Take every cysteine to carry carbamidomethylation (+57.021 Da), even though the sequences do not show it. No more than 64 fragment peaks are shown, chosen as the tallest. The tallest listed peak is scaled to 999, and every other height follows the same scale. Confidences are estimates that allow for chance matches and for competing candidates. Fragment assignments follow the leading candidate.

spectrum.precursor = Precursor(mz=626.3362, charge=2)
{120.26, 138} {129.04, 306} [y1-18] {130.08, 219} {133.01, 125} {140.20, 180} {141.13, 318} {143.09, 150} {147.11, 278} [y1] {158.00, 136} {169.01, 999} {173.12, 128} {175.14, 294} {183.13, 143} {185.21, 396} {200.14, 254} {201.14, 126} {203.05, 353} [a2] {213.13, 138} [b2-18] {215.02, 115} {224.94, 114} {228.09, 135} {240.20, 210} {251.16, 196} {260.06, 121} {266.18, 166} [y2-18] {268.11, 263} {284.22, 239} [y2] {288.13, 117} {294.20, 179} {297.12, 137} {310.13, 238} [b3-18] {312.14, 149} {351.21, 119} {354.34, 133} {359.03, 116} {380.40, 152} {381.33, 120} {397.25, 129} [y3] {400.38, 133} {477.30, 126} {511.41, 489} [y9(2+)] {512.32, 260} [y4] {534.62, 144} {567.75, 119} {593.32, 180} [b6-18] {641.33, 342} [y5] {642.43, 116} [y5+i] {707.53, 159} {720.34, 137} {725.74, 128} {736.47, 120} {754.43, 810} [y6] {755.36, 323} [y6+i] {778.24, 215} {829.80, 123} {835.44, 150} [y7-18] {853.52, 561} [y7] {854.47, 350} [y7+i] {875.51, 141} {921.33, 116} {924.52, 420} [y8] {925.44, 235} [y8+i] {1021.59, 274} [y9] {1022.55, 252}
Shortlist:
- ETPAVLEDLHK (99%)
Calculated mass: 1250.6507 Da
Mass error: +5.7 ppm
Intensity explained: 45%
Bonds covered: 9 of 10
Protein: Polyamine-transporting ATPase 13A3 (ATP13A3, A0A8D0LVQ0)
Precursor neutral mass: 1250.658 Da

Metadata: Sample species: Sus scrofa domesticus. Extracellular vesicles isolated from seminal plasma by differential ultracentrifugation and 0.22 µm filtration; lysed in 8 M urea, reduced, alkylated, trypsin-digested by FASP; C18 nano-LC with 12-step separation on Orbitrap Fusion, data-dependent MS/MS. Sample details: strain: Yorkshire; material: seminal plasma extracellular vesicles; extract: ultracentrifugation-isolated vesicles, urea lysis, FASP trypsin digest. Protein digestion was performed with trypsin. The instrument was Orbitrap Fusion, and the fragmentation method was HCD. Fragment masses are of low resolution, good to about 0.5 m/z.